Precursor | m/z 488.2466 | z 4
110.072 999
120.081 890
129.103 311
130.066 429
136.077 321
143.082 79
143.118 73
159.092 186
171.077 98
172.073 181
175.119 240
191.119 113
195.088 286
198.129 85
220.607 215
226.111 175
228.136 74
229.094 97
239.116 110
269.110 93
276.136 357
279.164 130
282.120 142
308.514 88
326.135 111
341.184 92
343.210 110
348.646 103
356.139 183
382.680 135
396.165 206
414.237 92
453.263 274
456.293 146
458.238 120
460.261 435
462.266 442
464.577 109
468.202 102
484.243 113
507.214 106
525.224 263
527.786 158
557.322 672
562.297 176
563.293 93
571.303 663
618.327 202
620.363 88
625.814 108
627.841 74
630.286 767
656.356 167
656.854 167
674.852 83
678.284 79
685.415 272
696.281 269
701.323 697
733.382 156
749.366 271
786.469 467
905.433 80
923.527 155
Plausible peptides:
#1 HGSWGNGLSMHTKPWVR (99%)
Modifications: none
Calculated mass: 1948.9479 Da
Share of listed intensity explained: 54%
Bonds covered: 14 of 16
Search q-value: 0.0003
Species: Pogona vitticeps
Annotated peaks: 110.07 is H immonium, 159.09 is W immonium, 172.07 is internal-GN, 175.12 is y1, 195.09 is b2, 229.09 is internal-GNG, 239.12 is internal-HT, 269.11 is internal-MH, 279.16 is y4^2, 282.12 is b3, 308.51 is y7^3, 343.21 is y5^2, 348.65 is b7^2, 356.14 is internal-SMH, 453.26 is y7-H2O^2, 460.26 is y3, 462.27 is y7^2, 468.20 is b4, 507.21 is b5-H2O, 525.22 is b5, 527.79 is y8^2, 557.32 is y4, 562.30 is y9-H2O^2, 571.30 is y9^2, 627.84 is y10^2, 656.36 is y11^2, 656.85 is y11^2 isotope, 678.28 is b7-H2O, 685.42 is y5, 696.28 is b7, 733.38 is y13-NH3^2, 786.47 is y6, 923.53 is y7

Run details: The study's record names Anolis carolinensis and Pogona vitticeps. Conditions of this sample: material: back skin. Digestion was done with trypsin. Spectra from Orbitrap Exploris 480, fragmentation method HCD.